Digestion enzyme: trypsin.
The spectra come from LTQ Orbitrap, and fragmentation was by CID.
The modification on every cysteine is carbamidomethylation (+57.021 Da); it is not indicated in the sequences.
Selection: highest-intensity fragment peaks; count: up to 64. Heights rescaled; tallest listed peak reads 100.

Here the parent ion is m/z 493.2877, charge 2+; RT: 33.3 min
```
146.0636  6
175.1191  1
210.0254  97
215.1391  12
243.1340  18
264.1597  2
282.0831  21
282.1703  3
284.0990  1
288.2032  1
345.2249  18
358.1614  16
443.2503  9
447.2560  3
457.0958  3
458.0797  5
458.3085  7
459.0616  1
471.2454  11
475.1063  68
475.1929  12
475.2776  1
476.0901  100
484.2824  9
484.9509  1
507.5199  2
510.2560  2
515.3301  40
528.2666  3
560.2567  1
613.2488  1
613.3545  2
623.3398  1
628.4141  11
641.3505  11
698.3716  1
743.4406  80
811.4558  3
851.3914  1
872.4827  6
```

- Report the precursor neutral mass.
  984.561 Da, from (m/z − 1.00728) × 2.

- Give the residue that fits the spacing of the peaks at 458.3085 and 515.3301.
  Observed 57.0216, residue mass 57.0215, matched to glycine (G).

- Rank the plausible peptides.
  LEDLGLGLR
Match confidence: firm, 99%

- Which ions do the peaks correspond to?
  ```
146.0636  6 ?
175.1191  1 y1
210.0254  97 ?
215.1391  12 a2
243.1340  18 b2
264.1597  2 ?
282.0831  21 ?
282.1703  3 ?
284.0990  1 ?
288.2032  1 y2
345.2249  18 y3
358.1614  16 b3
443.2503  9 a4
447.2560  3 ?
457.0958  3 ?
458.0797  5 ?
458.3085  7 y4
459.0616  1 ?
471.2454  11 b4
475.1063  68 ?
475.1929  12 ?
475.2776  1 ?
476.0901  100 ?
484.2824  9 parent-H2O++
484.9509  1 ?
507.5199  2 ?
510.2560  2 b5-H2O
515.3301  40 y5
528.2666  3 b5
560.2567  1 ?
613.2488  1 ?
613.3545  2 a6
623.3398  1 b6-H2O
628.4141  11 y6
641.3505  11 b6
698.3716  1 b7
743.4406  80 y7
811.4558  3 b8
851.3914  1 ?
872.4827  6 y8
```

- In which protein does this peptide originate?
  DNA-directed RNA polymerase subunit alpha (rpoA, P66705), residues 303 to 311.

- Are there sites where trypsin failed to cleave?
  Count: 0.

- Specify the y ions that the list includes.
  y1, y2, y3, y4, y5, y6, y7 and y8.